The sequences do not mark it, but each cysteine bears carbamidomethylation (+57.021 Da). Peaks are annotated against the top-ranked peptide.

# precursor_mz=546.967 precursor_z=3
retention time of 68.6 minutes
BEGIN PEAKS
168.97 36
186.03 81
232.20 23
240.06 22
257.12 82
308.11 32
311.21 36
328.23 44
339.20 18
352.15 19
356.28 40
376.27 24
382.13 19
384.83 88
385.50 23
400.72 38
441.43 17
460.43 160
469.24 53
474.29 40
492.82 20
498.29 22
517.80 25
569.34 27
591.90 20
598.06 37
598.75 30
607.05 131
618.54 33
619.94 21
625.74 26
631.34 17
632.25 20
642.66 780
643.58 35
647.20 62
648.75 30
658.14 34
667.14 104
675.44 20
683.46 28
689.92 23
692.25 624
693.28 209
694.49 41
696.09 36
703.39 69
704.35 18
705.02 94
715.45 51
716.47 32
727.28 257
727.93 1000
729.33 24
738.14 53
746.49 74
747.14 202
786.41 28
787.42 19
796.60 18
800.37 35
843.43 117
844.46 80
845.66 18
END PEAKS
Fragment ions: 715.45: y5 | 786.41: y6 | 843.43: y7 | 607.05: y10^2 | 642.66: y11^2 | 692.25: y12^2 | 727.28: y13^2 | 186.03: b2 | 257.12: b3 | 356.28: b4 | 683.46: b7 | 689.92: b13^2 | 460.43: b13^3 | 746.49: b14^2 | 240.06: b3-17 | 844.46: y7 13C
Likeliest peptide: GQAVAQKIGAYKYLE
Match probability: 99%
Mods: none | Formula: C75H119N19O22 | Theoretical neutral mass: 1637.8777 Da | Bonds covered: 10 of 14 | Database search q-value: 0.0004 | Residues whose order the peaks leave open: G1-Q2, Q6-K7, Y11-Y13

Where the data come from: The material is from Schizosaccharomyces pombe OY26. The sample: strain: oy26; material: whole cell lysate; extract: in-gel digest with GluC. The protein sample was treated with Glu-C for digestion. The fragmentation method was CID, and the measurements were made on LTQ Orbitrap Elite. Fragment m/z values are accurate only to about 0.5.